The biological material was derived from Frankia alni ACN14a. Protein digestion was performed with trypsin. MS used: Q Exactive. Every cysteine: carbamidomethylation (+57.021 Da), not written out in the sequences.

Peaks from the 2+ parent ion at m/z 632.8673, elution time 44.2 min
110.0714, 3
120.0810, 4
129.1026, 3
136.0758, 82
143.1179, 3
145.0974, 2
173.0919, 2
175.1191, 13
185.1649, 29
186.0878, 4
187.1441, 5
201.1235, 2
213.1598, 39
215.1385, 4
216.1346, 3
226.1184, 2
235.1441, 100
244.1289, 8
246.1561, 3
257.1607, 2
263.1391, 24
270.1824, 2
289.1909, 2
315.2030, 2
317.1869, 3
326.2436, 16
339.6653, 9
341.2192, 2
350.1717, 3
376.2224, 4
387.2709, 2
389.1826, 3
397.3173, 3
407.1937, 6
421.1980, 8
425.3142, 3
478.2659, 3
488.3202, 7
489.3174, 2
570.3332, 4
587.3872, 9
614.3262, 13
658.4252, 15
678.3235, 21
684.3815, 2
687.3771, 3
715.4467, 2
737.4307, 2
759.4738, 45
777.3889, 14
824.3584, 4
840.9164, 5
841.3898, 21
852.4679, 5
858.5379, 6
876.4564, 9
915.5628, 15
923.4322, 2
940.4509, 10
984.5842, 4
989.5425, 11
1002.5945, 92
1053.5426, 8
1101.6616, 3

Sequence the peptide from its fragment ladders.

A neutral mass of 1263.720 Da follows from the precursor at m/z 632.8673 with charge 2+.

Starting from water plus a proton (19.018), the y series reads from the C-terminus:
y1 175.1191: +156.1013 = R
y3 387.2709: +212.1518 = a gap consistent with L/I + V
y4 488.3202: +101.0493 = T
y5 587.3872: +99.0670 = V
y6 658.4252: +71.0380 = A
y7 759.4738: +101.0486 = T
y8 858.5379: +99.0641 = V
y9 915.5628: +57.0249 = G
y10 1002.5945: +87.0317 = S
y11 1101.6616: +99.0671 = V
What remains between the final y ion and the whole peptide (MH+)? 163.07 = Y

b series | from N-terminus | start H+ (1.007):
b2 263.1391: +262.1318 = a gap consistent with V + Y
b3 350.1717: +87.0326 = S
b4 407.1937: +57.0220 = G

These steps get as far as YVSGVTAVT[gap 212.1518]R, leaving the gaps open.

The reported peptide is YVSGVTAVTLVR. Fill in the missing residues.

212.1518 Da is LV, whose residues add up to 212.152.
Peptide mass: 1263.719 Da (calculated).

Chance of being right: 0.99
Fragment matches: 136.08 is immonium Y | 145.10 is internal TA-CO | 173.09 is internal TA | 175.12 is y1 | 187.14 is internal TL-CO | 201.12 is internal VT | 215.14 is internal TL | 226.12 is internal VSG-H2O | 235.14 is a2 | 244.13 is internal VSG | 257.16 is y2-NH3 | 263.14 is b2 | 350.17 is b3 | 387.27 is y3 | 389.18 is b4-H2O | 407.19 is b4 | 488.32 is y4 | 587.39 is y5 | 658.43 is y6 | 759.47 is y7 | 858.54 is y8 | 915.56 is y9 | 984.58 is y10-H2O | 1002.59 is y10 | 1101.66 is y11
Further peaks fit a co-eluting peptide: LVLVYPM[+15.9949]TTGR (2+, m/z 633.35): 213.16 is b2 | 326.24 is b3 | 425.31 is b4 | 678.32 is y6 | 841.39 is y7 | 940.45 is y8 | 1053.54 is y9